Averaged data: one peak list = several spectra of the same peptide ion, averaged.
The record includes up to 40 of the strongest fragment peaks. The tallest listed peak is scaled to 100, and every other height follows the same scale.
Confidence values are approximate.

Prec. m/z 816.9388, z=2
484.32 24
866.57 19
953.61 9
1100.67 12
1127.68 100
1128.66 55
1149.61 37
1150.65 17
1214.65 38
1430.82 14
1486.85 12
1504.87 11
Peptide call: (+42.01)-ATIRPVANVYSTNGK [0.90]
Formula: C71H117N21O23 | Calculated monoisotopic mass: 1631.8631 Da | Share of listed intensity explained: 84% | Backbone bonds with an ion: 5 of 14 | Order not shown by the fragments: A1-R4, P5-V6, A7-Y10, T12-G14
Identified fragments:
1127.68	b10
1128.66	b10 isotope
1214.65	b11
1149.61	y11
484.32	b4
1150.65	y11 isotope
1486.85	b14
953.61	y9

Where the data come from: Derived from Plasmodium falciparum. Precursor fragmentation: CID. Fragment tolerance: 0.5 m/z.